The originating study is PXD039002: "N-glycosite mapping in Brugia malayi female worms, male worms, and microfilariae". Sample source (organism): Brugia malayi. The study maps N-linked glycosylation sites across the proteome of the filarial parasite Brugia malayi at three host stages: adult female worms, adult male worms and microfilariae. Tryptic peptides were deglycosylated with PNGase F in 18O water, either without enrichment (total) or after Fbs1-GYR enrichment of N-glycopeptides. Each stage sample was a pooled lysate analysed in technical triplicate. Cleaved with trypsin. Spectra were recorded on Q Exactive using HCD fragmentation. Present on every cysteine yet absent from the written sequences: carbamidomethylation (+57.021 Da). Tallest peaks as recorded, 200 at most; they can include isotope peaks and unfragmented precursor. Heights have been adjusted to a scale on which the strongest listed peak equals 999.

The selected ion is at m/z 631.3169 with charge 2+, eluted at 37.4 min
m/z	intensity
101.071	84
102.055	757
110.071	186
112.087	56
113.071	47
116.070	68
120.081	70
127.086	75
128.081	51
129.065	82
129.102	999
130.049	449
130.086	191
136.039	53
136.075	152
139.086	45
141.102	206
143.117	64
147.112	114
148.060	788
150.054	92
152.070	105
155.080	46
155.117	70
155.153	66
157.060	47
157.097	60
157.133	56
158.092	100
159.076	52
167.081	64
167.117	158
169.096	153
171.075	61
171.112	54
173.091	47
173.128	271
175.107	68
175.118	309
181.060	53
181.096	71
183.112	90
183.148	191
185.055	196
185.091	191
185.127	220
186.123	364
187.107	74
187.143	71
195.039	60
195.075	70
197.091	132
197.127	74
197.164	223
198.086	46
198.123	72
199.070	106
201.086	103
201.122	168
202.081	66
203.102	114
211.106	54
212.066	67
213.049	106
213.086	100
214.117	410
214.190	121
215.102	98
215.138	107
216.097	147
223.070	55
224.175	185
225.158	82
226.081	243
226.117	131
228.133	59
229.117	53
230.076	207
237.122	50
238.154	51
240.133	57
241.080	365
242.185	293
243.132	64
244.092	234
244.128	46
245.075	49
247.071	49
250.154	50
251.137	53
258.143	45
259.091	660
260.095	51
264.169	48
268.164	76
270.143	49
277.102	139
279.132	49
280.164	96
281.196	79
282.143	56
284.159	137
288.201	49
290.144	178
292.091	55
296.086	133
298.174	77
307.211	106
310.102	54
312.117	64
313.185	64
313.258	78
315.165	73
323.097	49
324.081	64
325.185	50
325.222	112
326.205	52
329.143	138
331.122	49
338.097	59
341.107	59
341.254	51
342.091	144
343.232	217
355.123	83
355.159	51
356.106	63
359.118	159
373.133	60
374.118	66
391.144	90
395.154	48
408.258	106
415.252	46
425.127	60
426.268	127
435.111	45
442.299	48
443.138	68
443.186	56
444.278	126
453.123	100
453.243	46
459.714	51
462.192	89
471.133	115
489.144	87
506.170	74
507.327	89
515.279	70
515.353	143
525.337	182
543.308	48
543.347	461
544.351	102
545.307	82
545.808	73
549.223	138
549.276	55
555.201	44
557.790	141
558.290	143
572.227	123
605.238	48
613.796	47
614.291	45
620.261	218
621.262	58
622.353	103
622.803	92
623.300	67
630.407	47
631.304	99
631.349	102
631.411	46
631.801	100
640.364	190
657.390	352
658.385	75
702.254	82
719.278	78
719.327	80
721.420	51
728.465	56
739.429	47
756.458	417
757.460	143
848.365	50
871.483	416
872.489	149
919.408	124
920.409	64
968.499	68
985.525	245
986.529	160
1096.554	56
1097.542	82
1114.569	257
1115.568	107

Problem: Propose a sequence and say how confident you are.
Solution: KLTTVNVDNEE
How sure: confident, 99%

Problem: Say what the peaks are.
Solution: [(102.055, "immonium E"), (130.049, "y_1-H2O"), (148.060, "y_1"), (214.190, "a_2"), (224.175, "b_2-H2O"), (225.158, "b_2-NH3"), (242.185, "b_2"), (259.091, "y_2-H2O"), (260.095, "y_2-H2O iso1"), (277.102, "y_2"), (313.185, "int. VNV"), (315.165, "int. TVN"), (325.222, "b_3-H2O"), (326.205, "b_3-NH3"), (329.143, "int. NVD"), (341.107, "int. DNE-H2O"), (343.232, "b_3"), (359.118, "int. DNE"), (373.133, "y_3-H2O"), (374.118, "y_3-NH3"), (391.144, "y_3"), (415.252, "int. LTTV"), (426.268, "b_4-H2O"), (443.186, "int. NVDN"), (444.278, "b_4"), (489.144, "y_4-NH3"), (506.170, "y_4"), (515.353, "a_5"), (525.337, "b_5-H2O"), (543.347, "b_5"), (544.351, "b_5 iso1"), (549.276, "b_10-NH3++"), (557.790, "b_10++"), (558.290, "b_10++ iso1"), (605.238, "y_5"), (622.803, "parent-NH3++"), (623.300, "parent-NH3++ iso1"), (640.364, "b_6-NH3"), (657.390, "b_6"), (702.254, "y_6-NH3"), (719.278, "y_6"), (728.465, "a_7"), (739.429, "b_7-NH3"), (756.458, "b_7"), (757.460, "b_7 iso1"), (871.483, "b_8"), (872.489, "b_8 iso1"), (968.499, "b_9-NH3"), (985.525, "b_9"), (986.529, "b_9 iso1"), (1096.554, "b_10-H2O"), (1097.542, "b_10-NH3"), (1114.569, "b_10"), (1115.568, "b_10 iso1")]

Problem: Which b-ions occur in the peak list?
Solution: b2, b3, b4, b5, b6, b7, b8, b9 and b10.

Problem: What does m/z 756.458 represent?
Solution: m/z 756.458 is b_7: the first 7 residues (KLTTVNV), charge 1+.

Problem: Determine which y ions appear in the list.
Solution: y1, y2, y3, y4, y5 and y6.

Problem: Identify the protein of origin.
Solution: Large ribosomal subunit protein eL31 (bma-rpl-31, A0A1P6C8A8), residues 140 to 150.